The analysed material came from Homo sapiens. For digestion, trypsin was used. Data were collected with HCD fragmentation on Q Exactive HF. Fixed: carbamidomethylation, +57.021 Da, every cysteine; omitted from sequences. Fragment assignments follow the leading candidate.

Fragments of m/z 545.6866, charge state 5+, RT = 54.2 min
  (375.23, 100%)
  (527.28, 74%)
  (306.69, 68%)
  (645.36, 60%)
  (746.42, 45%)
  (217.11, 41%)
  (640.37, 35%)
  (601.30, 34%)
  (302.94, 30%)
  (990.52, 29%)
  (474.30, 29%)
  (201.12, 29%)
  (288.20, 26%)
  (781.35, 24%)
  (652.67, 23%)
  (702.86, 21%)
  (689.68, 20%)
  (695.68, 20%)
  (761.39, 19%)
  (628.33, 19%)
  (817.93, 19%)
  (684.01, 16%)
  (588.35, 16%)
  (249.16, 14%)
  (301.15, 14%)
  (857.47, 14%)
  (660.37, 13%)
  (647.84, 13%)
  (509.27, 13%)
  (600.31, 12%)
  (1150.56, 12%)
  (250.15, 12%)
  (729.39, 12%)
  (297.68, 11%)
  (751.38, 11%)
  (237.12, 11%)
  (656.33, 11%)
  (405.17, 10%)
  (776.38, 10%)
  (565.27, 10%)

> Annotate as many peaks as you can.
201.12 (int(SI)) | 288.20 (y2) | 375.23 (y3) | 474.30 (y4) | 509.27 (b5-H2O) | 527.28 (b5) | 588.35 (y5) | 628.33 (y6-NH3) | 640.37 (b6) | 645.36 (y6) | 652.67 (y17^3) | 695.68 (y18^3) | 729.39 (y7-NH3) | 746.42 (y7) | 761.39 (y13^2) | 817.93 (y14^2) | 990.52 (y9) | 1150.56 (y10)

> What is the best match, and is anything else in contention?
* TPKEAIEGTYIDKKCPFTGNVSIR [high]

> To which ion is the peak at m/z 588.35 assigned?
Identity of m/z 588.35: y5 - the last 5 residues (NVSIR), charge 1+.

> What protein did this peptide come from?
Small ribosomal subunit protein uS17 (RPS11, P62280), residues 46 to 69.